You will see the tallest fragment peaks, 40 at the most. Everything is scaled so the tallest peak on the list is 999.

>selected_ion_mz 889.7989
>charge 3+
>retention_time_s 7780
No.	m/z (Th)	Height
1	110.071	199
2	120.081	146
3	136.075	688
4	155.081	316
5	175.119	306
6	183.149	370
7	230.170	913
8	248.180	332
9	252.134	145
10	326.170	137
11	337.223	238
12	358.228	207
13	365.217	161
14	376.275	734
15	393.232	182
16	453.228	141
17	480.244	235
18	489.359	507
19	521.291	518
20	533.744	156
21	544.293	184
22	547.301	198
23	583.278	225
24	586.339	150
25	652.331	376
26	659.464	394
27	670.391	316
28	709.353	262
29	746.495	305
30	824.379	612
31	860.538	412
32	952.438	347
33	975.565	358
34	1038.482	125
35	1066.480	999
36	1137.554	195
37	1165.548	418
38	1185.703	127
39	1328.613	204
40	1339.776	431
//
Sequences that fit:
#1 [TMT6plex]-YQMGDQNVYPGPIDNSGLLK[TMT6plex]: 0.99
Mods: a TMT 6/10/11-plex tag on the N-terminus and a TMT 6/10/11-plex tag on K20
Chemical formula: C113[13C]8H189N27[15N]2O36S
Calculated mass: 2666.3780 Da
Matched intensity: 78%
Bonds covered: 16 of 19
Source protein: Ubiquitin carboxyl-terminal hydrolase 15 (Usp15, Q8R5H1)
Taxon: Mus musculus
Order not fixed by the main ion series: P10-G11, P12-I13, G17-L18
Assignments: Imm-Y (136.075), int. PG (155.081), cleaved tag (230.170), int. PGP (252.134), int. PID (326.170), int. PGPI (365.217), y1 (376.275), b1 (393.232), int. PGPID (480.244), y2 (489.359), b2 (521.291), b3 (652.331), y4 (659.464), y11^2 (670.391), b4 (709.353), y5 (746.495), b5 (824.379), y6 (860.538), b6 (952.438), y7 (975.565), a7 (1038.482), b7 (1066.480), a8 (1137.554), b8 (1165.548), y9 (1185.703), b9 (1328.613), y11 (1339.776)

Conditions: This sample is of Mus musculus origin. Sample details: material: primary lung fibroblasts; tmt channels: control, hypoosmotic, hyperosmotic, low temperature, high temperature (duplicates) mixed in one run. Cleavage enzyme: trypsin. How were the spectra acquired? On Q Exactive, using HCD.